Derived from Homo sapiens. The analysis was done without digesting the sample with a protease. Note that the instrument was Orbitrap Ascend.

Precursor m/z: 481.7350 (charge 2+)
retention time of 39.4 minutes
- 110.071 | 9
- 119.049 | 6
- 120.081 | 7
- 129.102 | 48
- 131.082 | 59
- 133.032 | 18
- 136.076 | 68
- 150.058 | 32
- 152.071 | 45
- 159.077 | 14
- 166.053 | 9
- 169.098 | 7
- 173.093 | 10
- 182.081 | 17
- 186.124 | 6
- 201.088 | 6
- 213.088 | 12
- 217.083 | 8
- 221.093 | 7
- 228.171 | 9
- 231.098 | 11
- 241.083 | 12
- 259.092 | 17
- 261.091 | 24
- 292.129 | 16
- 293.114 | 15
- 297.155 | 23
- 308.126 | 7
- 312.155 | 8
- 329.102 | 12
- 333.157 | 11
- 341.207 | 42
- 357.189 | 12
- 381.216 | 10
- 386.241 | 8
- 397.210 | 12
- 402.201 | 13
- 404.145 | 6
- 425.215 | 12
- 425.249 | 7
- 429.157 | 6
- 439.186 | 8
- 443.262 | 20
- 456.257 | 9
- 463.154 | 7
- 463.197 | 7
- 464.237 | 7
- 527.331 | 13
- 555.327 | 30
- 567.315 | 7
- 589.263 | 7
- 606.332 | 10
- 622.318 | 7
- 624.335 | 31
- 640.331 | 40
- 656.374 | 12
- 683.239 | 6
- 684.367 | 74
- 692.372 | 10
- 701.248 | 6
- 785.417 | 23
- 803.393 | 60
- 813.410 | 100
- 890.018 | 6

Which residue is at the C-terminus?
That is methionine (M).

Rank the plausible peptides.
#1 AERVVEEM - 0.99

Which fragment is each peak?
y1 150.058 | b2 201.088 | b3 357.189 | b4 456.257 | b5 555.327 | b6 684.367 | b7 813.410 | y2-H2O 261.091 | a2 173.093 | a5 527.331 | a6 656.374 | a7 785.417

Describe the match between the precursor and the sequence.
Error +1.6 ppm vs. calculated m/z 481.7342.

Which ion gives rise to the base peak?
Ion b7 is the peak at m/z 813.410: the first 7 residues (AERVVEE), charge 1+.

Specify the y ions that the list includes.
y1.